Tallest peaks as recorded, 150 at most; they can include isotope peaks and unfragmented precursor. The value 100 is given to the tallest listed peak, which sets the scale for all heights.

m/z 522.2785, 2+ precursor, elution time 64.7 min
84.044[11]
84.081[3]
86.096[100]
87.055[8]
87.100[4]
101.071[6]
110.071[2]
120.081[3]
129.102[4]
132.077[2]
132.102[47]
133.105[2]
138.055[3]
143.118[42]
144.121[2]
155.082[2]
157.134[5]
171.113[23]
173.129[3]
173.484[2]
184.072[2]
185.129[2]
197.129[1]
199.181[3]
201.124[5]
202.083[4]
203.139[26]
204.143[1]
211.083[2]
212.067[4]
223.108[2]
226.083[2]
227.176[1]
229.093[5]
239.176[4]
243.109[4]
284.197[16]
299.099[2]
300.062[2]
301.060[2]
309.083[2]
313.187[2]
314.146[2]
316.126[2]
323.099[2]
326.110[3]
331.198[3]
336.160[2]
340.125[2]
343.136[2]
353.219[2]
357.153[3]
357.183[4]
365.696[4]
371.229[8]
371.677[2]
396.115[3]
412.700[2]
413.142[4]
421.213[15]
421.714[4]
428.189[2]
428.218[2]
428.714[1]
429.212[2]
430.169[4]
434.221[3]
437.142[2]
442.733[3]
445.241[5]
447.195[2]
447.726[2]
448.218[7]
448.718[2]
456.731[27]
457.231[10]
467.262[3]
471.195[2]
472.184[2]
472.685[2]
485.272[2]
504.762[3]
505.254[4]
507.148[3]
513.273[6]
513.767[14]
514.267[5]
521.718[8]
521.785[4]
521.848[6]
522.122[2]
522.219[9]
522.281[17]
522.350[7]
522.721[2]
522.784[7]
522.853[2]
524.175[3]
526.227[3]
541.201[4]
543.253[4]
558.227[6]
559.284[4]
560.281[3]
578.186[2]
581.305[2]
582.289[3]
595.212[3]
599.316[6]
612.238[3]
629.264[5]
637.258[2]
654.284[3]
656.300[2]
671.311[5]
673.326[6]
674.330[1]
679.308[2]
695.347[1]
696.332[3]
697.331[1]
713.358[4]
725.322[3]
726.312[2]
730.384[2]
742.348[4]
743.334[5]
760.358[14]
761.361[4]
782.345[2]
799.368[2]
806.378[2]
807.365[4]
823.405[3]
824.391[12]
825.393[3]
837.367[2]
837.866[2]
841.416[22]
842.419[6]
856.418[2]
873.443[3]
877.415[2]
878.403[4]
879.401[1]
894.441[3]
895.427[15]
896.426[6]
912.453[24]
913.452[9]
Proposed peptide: GLLSNNNQAL
Estimated confidence: 99%
Lower-ranked matches: none
Modified residues: none
Chemical formula: C43H74N14O16
Monoisotopic mass: 1042.5407 Da
Cleavages seen: 8 of 9
Protein match: Ras GTPase-activating protein-binding protein 1 (G3BP1, Q13283)
Taxon: Homo sapiens
Neutral mass: 1042.542 Da
Order not fixed by the main ion series: G1-L2
Matched peaks: 86.10: L/I immonium | 132.10: y1 | 143.12: a2 | 203.14: y2 | 912.45: b9 | 171.11: b2 | 841.42: b8 | 522.28: prec++ | 284.20: b3 | 895.43: b9-NH3 | 760.36: y7 | 513.77: prec-NH3++ | 824.39: b8-NH3 | 84.04: Q-NH3 immonium | 913.45: b9 isotope | 371.23: b4 | 87.06: N immonium | 522.78: prec++ isotope | 842.42: b8 isotope | 101.07: Q immonium | 513.27: prec-H2O++ | 896.43: b9-NH3 isotope | 673.33: y6 | 599.32: b6 | 743.33: y7-NH3 | 445.24: y4 | 229.09: internal NN | 514.27: prec-NH3++ isotope | 201.12: internal LS | 430.17: internal SNNN | 243.11: internal NQ | 761.36: y7 isotope | 87.10: L/I immonium isotope | 559.28: y5 | 713.36: b7 | 202.08: internal SN | 742.35: y7-H2O | 825.39: b8-NH3 isotope | 582.29: b6-NH3 | 696.33: b7-NH3 | 823.41: b8-H2O | 894.44: b9-H2O | 173.13: internal LS-CO | 873.44: y8 | 331.20: y3 | 199.18: internal LL-CO | 357.15: internal NNQ | 467.26: b5-H2O | 184.07: internal SN-H2O | 471.20: internal NNNQ | 144.12: a2 isotope | 343.14: internal NNN | 185.13: y2-H2O | 428.22: y4-NH3 | 313.19: y3-H2O | 428.19: internal NNQA | 485.27: b5 | 429.21: internal LSNN | 133.11: y1 isotope | 314.15: internal NQA | 856.42: y8-NH3 | 353.22: b4-H2O | 581.31: b6-H2O | 656.30: y6-NH3 | 316.13: internal SNN | 695.35: b7-H2O | 674.33: y6 isotope | 697.33: b7-NH3 isotope | 227.18: internal LL | 204.14: y2 isotope

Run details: Species sampled: Homo sapiens. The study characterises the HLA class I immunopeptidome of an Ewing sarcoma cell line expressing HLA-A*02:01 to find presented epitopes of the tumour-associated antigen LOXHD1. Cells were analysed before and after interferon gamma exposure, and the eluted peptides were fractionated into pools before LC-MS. The peptides were measured without protease digestion. The mass spectrometer used was Orbitrap Fusion, with HCD as the fragmentation method.